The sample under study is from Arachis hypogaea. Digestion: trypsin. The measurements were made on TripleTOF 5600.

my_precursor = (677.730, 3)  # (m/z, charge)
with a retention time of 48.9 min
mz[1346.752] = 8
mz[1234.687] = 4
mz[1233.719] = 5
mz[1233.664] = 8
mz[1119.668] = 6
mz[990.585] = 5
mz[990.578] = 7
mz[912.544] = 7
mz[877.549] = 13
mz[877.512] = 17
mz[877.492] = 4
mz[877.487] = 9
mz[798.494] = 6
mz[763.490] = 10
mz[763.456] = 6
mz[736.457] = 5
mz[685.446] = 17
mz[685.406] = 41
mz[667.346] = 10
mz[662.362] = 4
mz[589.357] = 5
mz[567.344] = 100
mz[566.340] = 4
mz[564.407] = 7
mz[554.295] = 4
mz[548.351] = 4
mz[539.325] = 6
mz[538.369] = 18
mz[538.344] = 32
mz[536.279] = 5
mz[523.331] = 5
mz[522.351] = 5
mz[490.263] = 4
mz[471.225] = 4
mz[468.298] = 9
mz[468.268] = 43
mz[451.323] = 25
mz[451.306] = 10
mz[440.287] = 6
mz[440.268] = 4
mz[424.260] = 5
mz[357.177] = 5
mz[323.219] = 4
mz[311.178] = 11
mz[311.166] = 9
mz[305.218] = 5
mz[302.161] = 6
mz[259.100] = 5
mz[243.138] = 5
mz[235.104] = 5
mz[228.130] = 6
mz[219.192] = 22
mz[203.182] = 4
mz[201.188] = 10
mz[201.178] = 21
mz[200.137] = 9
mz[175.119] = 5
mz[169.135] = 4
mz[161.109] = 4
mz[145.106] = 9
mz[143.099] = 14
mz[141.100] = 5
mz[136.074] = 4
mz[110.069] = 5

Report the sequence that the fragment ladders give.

The precursor ion (m/z 677.730, charge 3+) has a neutral mass of 2030.168 Da.

y ions read from the C-terminal end; the starting point is water plus a proton (19.018):
y1 451.323: +432.305 = K(+304.21)
y2 538.344: +87.021 = S
y3 685.406: +147.062 = F
y4 798.494: +113.088 = L/I
y5 912.544: +114.050 = N
Gap between the last y ion and the whole peptide (MH+): 1118.63 = a stretch of undetermined residues

b series, reading in from the N-terminus, initial value a proton (1.007):
b1 468.268: +467.261 = Y with the terminal +304.21
b2 567.344: +99.076 = V
b4 763.456: +196.112 = possibly P + V
b5 877.512: +114.056 = N
b6 990.585: +113.073 = L/I
b8 1233.664: +243.079 = possibly D + Q, or E + N
b9 1346.752: +113.088 = L/I
Between the last b ion and the whole peptide (MH+ - H2O): 666.41 = a stretch of undetermined residues

Joining the ladders at b 990.585 and y 912.544: 129.05 = E

So far the sequence reads [iTRAQ8plex]-YV<196.112>NLENLFSK[iTRAQ8plex], with masses in place of the unread parts. Mass does not tell L from I, so L stands for either.

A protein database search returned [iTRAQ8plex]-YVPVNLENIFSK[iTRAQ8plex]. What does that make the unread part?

PV weighs 196.121, for the gap of 196.112.
The peptide's calculated mass is 2030.166 Da.

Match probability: 0.99
Labelled peaks: y1 at 451.323 | y2 at 538.344 | y3 at 685.406 | y4 at 798.494 | y5 at 912.544 | b1 at 468.268 | b2 at 567.344 | b4 at 763.456 | b5 at 877.512 | b6 at 990.585 | b8 at 1233.664 | b9 at 1346.752 | a1 at 440.287 | int. FS at 235.104 | int. PVN at 311.166 | Y immonium at 136.074